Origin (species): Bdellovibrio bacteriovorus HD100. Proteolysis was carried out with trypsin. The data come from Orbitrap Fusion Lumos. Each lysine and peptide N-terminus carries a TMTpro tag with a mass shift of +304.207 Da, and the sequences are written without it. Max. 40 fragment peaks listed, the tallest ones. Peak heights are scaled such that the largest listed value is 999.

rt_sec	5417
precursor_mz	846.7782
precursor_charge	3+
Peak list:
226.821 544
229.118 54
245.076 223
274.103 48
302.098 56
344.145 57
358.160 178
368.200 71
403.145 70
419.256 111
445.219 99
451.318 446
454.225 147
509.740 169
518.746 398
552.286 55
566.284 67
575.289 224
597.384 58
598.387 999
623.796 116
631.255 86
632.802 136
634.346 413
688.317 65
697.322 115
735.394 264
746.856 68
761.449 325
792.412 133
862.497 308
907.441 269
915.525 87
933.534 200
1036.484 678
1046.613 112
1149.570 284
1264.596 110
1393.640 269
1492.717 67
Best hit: NSQTGDEIDEVLATYFK 99%
Modified residues: only the fixed ones
Monoisotopic mass: 2537.3146 Da
Precursor mass error: -0.7 ppm
Bonds covered: 15 of 16
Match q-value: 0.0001
Measured neutral mass: 2537.313 Da
Fragment annotation:
451.318 → y(1)
598.387 → y(2)
761.449 → y(3)
862.497 → y(4)
933.534 → y(5)
1046.613 → y(6)
419.256 → b(1)
634.346 → b(3)
735.394 → b(4)
792.412 → b(5)
907.441 → b(6)
1036.484 → b(7)
1149.570 → b(8)
1264.596 → b(9)
1393.640 → b(10)
1492.717 → b(11)
915.525 → y(5)-H2O
229.118 → int. ID
245.076 → int. DE
274.103 → int. TGD
302.098 → int. GDE
344.145 → int. DEV
358.160 → int. DEI
403.145 → int. TGDE